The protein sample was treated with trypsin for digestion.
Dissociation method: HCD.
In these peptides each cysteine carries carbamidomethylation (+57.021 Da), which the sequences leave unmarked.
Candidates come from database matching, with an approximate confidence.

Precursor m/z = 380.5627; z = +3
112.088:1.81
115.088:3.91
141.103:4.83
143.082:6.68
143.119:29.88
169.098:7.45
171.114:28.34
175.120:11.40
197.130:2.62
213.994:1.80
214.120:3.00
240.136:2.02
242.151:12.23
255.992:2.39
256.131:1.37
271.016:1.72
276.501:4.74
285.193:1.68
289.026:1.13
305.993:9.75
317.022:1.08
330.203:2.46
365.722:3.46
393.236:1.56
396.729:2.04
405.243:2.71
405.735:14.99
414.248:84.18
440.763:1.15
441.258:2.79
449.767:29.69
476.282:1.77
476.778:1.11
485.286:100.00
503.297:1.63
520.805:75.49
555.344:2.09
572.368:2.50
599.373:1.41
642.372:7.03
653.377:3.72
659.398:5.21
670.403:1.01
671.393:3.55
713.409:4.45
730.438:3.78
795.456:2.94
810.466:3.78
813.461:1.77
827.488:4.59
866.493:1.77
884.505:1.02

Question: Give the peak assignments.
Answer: 112.09: imm(R-17), 115.09: int. AA-28, 141.10: int. AP-28, 143.08: int. AA, 143.12: a2, 169.10: int. AP, 171.11: b2, 175.12: y1, 214.12: int. AAA, 240.14: int. AAP, 242.15: b3, 256.13: int. PAS, 330.20: y6(2+), 365.72: y7(2+), 405.24: y8-18(2+), 405.74: y8-17(2+), 414.25: y8(2+), 440.76: y9-18(2+), 441.26: y9-17(2+), 449.77: y9(2+), 476.28: y10-18(2+), 476.78: y10-17(2+), 485.29: y10(2+), 520.81: y11(2+), 555.34: y5-17, 572.37: y5, 642.37: y6-17, 659.40: y6, 713.41: y7-17, 730.44: y7, 810.47: y8-17, 827.49: y8

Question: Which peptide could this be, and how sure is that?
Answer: VAAAPASGALRR, firm

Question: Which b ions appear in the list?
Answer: b2 and b3.

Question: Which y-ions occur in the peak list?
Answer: y1, y5, y6, y7, y8, y9, y10 and y11.

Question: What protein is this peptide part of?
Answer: ATP synthase F(1) complex subunit beta, mitochondrial (ATP5F1B, P06576), residues 8 to 19.

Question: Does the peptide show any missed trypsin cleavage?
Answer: Yes, 1: after R11.